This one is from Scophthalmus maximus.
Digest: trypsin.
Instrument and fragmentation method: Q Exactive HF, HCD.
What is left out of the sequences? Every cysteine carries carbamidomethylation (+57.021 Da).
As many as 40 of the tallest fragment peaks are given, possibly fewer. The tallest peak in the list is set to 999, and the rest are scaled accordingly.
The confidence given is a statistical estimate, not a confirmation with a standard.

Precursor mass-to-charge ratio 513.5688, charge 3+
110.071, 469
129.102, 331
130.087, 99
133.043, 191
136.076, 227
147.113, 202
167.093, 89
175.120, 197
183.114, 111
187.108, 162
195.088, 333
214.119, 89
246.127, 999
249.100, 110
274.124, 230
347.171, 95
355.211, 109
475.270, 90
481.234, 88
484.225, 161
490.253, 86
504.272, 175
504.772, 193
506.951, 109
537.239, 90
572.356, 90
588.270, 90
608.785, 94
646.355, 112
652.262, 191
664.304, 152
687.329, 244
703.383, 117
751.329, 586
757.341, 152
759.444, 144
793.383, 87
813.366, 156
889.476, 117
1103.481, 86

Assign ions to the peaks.
- 175.12: y1
- 347.17: y3
- 484.23: y4
- 757.34: y6
- 1103.48: y9
- 608.79: y10++
- 195.09: b2
- 664.30: y11-NH3++
- 588.27: b10-NH3++
- 167.09: a2
- 110.07: immonium H
- 133.04: immonium C(cam)

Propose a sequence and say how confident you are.
GHQLSCVCLHGDR
Posterior probability: 99%

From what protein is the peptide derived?
ATP-dependent RNA helicase (DDX1, A0A2U9CTH4), residues 537 to 549 (other genes whose proteins hold it: 1).